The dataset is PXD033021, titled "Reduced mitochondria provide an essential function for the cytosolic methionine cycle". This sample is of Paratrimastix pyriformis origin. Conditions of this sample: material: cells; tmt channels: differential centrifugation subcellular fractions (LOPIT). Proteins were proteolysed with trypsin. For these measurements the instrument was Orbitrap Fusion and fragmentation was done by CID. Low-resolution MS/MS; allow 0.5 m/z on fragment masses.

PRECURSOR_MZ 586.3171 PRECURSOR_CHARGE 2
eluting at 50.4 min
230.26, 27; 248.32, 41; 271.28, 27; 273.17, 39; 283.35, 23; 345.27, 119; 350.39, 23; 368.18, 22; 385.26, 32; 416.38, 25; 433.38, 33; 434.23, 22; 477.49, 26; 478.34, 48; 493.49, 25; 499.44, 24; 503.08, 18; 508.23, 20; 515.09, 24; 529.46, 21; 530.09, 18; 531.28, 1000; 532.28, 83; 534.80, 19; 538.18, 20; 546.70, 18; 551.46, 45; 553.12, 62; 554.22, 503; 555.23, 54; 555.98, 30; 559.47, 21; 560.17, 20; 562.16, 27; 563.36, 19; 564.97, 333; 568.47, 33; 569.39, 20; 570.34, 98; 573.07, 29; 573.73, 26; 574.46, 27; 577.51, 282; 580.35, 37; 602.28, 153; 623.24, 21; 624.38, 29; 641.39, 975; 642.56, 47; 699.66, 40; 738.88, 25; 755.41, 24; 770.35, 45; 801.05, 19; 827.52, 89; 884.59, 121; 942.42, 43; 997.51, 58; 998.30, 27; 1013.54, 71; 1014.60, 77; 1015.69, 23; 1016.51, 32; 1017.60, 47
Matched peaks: 531.28 is b3, 641.39 is y6, 577.51 is parent-H2O^2, 602.28 is b4, 884.59 is b7, 345.27 is b1, 570.34 is y5, 827.52 is y8, 532.28 is b3+i, 997.51 is b8, 642.56 is y6+i, 770.35 is b6, 385.26 is y3-NH3, 624.38 is y6-NH3, 271.28 is y2-NH3, 416.38 is b2
ID: (tmt)-DADAPANIR (prob. 0.99)
PTMs: a TMT 6/10/11-plex tag on the N-terminus
Molecular formula: C46[13C]4H83N14[15N]O17
Precursor mass error: +0.0 ppm
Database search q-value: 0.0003
Protein match: Ankyrin 2 (PAPYR_7006, A0ABQ8UE36)
Position in protein: 441-449
Stretches of unproven order: P5-A6